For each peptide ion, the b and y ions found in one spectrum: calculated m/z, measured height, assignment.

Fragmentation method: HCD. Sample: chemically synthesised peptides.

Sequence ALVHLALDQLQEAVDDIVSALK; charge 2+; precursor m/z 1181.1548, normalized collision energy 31
mz[147.113]=14 y1
mz[185.128]=13 b2
mz[260.197]=22 y2
mz[331.234]=15 y3
mz[418.266]=56 y4
mz[421.256]=97 b4
mz[517.334]=28 y5
mz[534.340]=100 b5
mz[601.848]=4 b11 2+
mz[605.377]=79 b6
mz[630.419]=21 y6
mz[666.370]=28 b12 2+
mz[701.888]=24 b13 2+
mz[718.461]=34 b7
mz[745.445]=26 y7
mz[751.422]=5 b14 2+
mz[833.488]=44 b8
mz[860.472]=23 y8
mz[866.449]=23 b16 2+
mz[959.541]=13 y9
mz[961.547]=29 b9
mz[1030.578]=23 y10
mz[1039.560]=38 y19 2+
mz[1074.631]=33 b10
mz[1089.094]=5 y20 2+
mz[1159.620]=15 y11
mz[1202.689]=26 b11
mz[1287.679]=21 y12
mz[1331.732]=17 b12
mz[1400.763]=14 y13
mz[1402.769]=18 b13
mz[1501.837]=13 b14
mz[1528.822]=16 y14
mz[1616.864]=5 b15
mz[1643.849]=33 y15
mz[1731.891]=7 b16
mz[1756.933]=23 y16
mz[1827.970]=36 y17
mz[1941.054]=13 y18
mz[1944.044]=5 b18

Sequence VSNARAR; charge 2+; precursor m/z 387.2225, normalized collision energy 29
mz[175.119]=100 y1
mz[187.108]=20 b2
mz[246.156]=8 y2
mz[294.172]=7 y5 2+
mz[337.688]=33 y6 2+
mz[473.294]=5 y4
mz[528.289]=9 b5
mz[587.337]=7 y5
mz[599.326]=8 b6
mz[674.369]=22 y6

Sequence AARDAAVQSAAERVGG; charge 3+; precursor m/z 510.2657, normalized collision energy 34
mz[133.061]=4 y2
mz[143.081]=2 b2
mz[232.129]=2 y3
mz[243.127]=1 b5 2+
mz[278.646]=5 b6 2+
mz[294.659]=2 y6 2+
mz[299.183]=2 b3
mz[328.180]=4 b7 2+
mz[330.177]=1 y7 2+
mz[373.693]=1 y8 2+
mz[388.230]=11 y4
mz[392.209]=3 b8 2+
mz[414.210]=4 b4
mz[435.725]=3 b9 2+
mz[437.723]=1 y9 2+
mz[485.247]=10 b5
mz[517.273]=22 y5
mz[556.284]=100 b6
mz[558.294]=2 y12 2+
mz[588.310]=60 y6
mz[649.334]=5 b13 2+
mz[655.352]=62 b7
mz[659.347]=33 y7
mz[698.868]=1 b14 2+
mz[746.379]=70 y8
mz[870.443]=2 b9
mz[874.438]=10 y9
mz[941.480]=1 b10

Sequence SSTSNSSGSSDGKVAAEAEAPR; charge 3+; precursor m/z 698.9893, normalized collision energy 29
mz[175.071]=38 b2
mz[272.172]=10 y2
mz[276.119]=8 b3
mz[343.209]=22 y3
mz[363.151]=10 b4
mz[372.188]=6 y7 2+
mz[472.251]=21 y4
mz[543.289]=36 y5
mz[549.799]=26 y11 2+
mz[564.226]=5 b6
mz[607.312]=11 y12 2+
mz[650.828]=13 y13 2+
mz[672.331]=42 y6
mz[676.800]=11 b15 2+
mz[694.344]=23 y14 2+
mz[712.318]=8 b16 2+
mz[722.855]=77 y15 2+
mz[743.368]=55 y7
mz[766.371]=95 y16 2+
mz[809.887]=79 y17 2+
mz[814.405]=61 y8
mz[866.908]=100 y18 2+
mz[910.424]=94 y19 2+
mz[913.474]=36 y9
mz[960.948]=78 y20 2+